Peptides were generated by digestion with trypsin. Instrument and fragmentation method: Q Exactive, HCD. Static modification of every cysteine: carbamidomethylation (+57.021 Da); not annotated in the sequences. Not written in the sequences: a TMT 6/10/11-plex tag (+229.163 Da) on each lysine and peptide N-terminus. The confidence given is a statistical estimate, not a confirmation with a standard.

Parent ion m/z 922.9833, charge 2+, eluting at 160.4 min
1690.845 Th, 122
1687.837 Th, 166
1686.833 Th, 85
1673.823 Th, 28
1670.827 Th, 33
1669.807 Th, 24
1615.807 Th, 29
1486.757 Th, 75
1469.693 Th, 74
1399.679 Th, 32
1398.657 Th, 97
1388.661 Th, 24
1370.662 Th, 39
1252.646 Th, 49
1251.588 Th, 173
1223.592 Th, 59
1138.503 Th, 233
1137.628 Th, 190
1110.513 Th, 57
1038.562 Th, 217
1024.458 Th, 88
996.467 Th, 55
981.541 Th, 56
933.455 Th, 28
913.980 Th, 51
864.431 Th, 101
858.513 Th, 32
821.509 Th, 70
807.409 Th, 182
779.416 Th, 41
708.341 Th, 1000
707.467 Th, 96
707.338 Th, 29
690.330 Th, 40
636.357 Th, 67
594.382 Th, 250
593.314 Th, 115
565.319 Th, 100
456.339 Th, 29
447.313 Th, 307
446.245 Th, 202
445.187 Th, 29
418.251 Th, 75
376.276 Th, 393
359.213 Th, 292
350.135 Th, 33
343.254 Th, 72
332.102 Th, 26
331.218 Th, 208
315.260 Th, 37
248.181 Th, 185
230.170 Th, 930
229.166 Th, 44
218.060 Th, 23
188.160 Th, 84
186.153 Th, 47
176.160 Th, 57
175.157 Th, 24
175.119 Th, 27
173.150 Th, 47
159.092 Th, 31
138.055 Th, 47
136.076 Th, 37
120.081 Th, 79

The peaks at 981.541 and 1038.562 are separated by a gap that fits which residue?
The difference is 57.021, which corresponds to glycine (G), residue mass 57.021.

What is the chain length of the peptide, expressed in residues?
12 residues in total.

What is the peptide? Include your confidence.
- ESFDVGCNLFAK [near certain, 99%]

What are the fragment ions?
120.081 = imm F, 218.060 = int(GC), 230.170 = cleaved tag, 331.218 = a1, 332.102 = int(GCN), 350.135 = int(SFD), 359.213 = b1, 376.276 = y1, 418.251 = a2, 445.187 = int(GCNL), 446.245 = b2, 447.313 = y2, 565.319 = a3, 593.314 = b3, 594.382 = y3, 690.330 = b4-H2O, 707.467 = y4, 708.341 = b4, 779.416 = a5, 807.409 = b5, 821.509 = y5, 864.431 = b6, 913.980 = precursor-H2O(2+), 981.541 = y6, 996.467 = a7, 1024.458 = b7, 1038.562 = y7, 1110.513 = a8, 1137.628 = y8, 1138.503 = b8, 1223.592 = a9, 1251.588 = b9, 1252.646 = y9, 1370.662 = a10, 1398.657 = b10, 1469.693 = b11, 1486.757 = y11

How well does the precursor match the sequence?
Against the calculated m/z of 922.9845, the error is -1.3 ppm.

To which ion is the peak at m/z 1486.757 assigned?
It is y11 at m/z 1486.757: the last 11 residues (SFDVGCNLFAK), charge 1+.